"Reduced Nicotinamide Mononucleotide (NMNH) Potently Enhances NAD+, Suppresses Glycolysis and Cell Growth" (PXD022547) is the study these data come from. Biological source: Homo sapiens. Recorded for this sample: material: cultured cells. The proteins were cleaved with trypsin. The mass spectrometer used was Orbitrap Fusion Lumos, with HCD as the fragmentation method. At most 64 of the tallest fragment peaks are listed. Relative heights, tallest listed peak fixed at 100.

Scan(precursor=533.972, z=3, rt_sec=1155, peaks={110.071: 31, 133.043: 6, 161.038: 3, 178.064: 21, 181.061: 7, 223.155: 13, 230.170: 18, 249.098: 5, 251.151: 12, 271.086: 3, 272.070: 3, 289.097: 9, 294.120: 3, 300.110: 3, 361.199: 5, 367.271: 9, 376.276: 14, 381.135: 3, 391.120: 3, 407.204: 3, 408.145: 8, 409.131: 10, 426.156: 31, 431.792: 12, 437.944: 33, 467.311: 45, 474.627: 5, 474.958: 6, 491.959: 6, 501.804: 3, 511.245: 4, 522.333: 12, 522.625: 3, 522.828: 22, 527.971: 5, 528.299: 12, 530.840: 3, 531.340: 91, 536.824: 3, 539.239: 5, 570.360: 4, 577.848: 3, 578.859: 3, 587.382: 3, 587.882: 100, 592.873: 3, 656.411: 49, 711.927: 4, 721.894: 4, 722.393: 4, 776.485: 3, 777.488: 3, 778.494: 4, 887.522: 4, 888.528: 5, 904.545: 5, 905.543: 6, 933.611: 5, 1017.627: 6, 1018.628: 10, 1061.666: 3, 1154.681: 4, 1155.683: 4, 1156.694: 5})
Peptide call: C[Carbamidomethyl]QHLQAEK[TMT6plex]K[TMT6plex]
Confidence: secure, 99%
Modified residues: carbamidomethylation on C1, a TMT 6/10/11-plex tag on K8 and a TMT 6/10/11-plex tag on K9
Formula: C63[13C]8H120N18[15N]2O19S
Calculated mass: 1598.8968 Da
Intensity explained: 77%
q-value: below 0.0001
Precursor neutral mass: 1598.894 Da
Assigned peaks: 587.882 y6++ | 531.340 y5++ | 656.411 y7++ | 467.311 y4++ | 437.944 y7+++ | 426.156 b3 | 110.071 immonium H | 522.828 y5-NH3++ | 230.170 cleaved tag | 376.276 y1 | 223.155 int. HL-CO | 528.299 precursor-NH3+++ | 251.151 int. HL | 431.792 y3++ | 522.333 y5-H2O++ | 409.131 b3-NH3 | 367.271 y2++ | 289.097 b2 | 408.145 b3-H2O | 133.043 a1 | 527.971 precursor-H2O+++ | 539.239 b4 | 933.611 y4 | 711.927 y8-NH3++ | 511.245 a4 | 1061.666 y5 | 272.070 b2-NH3 | 271.086 b2-H2O